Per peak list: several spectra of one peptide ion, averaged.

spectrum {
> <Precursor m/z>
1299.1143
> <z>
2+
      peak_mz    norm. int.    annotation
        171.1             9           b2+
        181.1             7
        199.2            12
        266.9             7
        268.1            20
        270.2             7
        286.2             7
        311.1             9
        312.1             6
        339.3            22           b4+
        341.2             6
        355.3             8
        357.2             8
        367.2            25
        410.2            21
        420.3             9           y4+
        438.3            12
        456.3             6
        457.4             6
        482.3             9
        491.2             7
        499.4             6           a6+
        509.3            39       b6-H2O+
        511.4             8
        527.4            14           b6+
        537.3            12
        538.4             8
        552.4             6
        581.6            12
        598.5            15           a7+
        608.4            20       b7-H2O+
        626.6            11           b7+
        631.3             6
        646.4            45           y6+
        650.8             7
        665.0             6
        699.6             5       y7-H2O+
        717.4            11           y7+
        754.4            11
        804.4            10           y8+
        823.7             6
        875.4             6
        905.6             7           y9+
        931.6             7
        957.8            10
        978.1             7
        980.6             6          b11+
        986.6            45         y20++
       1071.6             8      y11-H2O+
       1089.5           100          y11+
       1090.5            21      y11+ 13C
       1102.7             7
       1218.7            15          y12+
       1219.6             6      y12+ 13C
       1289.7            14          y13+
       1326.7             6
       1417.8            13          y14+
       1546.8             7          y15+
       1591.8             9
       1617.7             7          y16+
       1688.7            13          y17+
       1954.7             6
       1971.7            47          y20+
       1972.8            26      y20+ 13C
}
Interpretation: VAAPTSVPGEAAEQAEPSTSAPESGEK
Conf.: firm, 99%
Mods: none
Residues whose order the peaks leave open: V1-A2, A3-P4, T5-S6, P8-E10, P17-S18, P22-E23, S24-K27

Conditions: The origin of the sample is Zea mays. Fragment ions were generated by HCD. MS2 resolution: low (0.5 m/z tolerance).